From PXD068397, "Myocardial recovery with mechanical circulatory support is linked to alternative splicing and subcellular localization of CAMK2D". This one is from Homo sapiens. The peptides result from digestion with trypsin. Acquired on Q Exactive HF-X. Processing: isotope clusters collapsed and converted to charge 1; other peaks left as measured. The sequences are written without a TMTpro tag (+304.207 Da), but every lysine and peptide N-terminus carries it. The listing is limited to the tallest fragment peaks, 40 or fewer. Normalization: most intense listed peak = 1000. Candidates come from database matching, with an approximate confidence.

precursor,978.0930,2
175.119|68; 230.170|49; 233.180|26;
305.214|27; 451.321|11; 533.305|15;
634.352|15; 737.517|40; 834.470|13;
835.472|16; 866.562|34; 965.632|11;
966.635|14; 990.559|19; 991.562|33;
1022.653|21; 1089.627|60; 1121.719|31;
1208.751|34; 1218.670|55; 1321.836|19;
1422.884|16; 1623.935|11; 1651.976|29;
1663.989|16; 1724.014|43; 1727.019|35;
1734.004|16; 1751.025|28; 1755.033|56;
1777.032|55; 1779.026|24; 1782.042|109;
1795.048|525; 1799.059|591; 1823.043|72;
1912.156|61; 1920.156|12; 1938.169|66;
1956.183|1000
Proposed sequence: KEVGVSITGTTVR
How sure: 0.90
Could also be: none in contention
Molecular formula: C73[13C]14H153N19[15N]4O26 | Calculated mass: 1954.1708 Da | Mass error: +0.3 ppm | Matched intensity: 15% | Protein: Titin (TTN, Q8WZ42) | Protein's organism: Homo sapiens | Neutral mass: 1954.171 Da | Residues whose order the peaks leave open: G9-V12
Identified fragments:
175.119|68 (y1); 230.170|49 (unknown); 233.180|26 (unknown);
305.214|27 (intact tag); 451.321|11 (unknown); 533.305|15 (y5);
634.352|15 (y6); 737.517|40 (b1); 834.470|13 (y8);
835.472|16 (unknown); 866.562|34 (b2); 965.632|11 (b3);
966.635|14 (b3 iso1); 990.559|19 (y10); 991.562|33 (unknown);
1022.653|21 (b4); 1089.627|60 (y11); 1121.719|31 (b5);
1208.751|34 (b6); 1218.670|55 (y12); 1321.836|19 (b7);
1422.884|16 (b8); 1623.935|11 (unknown); 1651.976|29 (unknown);
1663.989|16 (b11-18); 1724.014|43 (unknown); 1727.019|35 (unknown);
1734.004|16 (unknown); 1751.025|28 (unknown); 1755.033|56 (unknown);
1777.032|55 (unknown); 1779.026|24 (unknown); 1782.042|109 (unknown);
1795.048|525 (unknown); 1799.059|591 (unknown); 1823.043|72 (unknown);
1912.156|61 (unknown); 1920.156|12 (unknown); 1938.169|66 (unknown);
1956.183|1000 (unknown)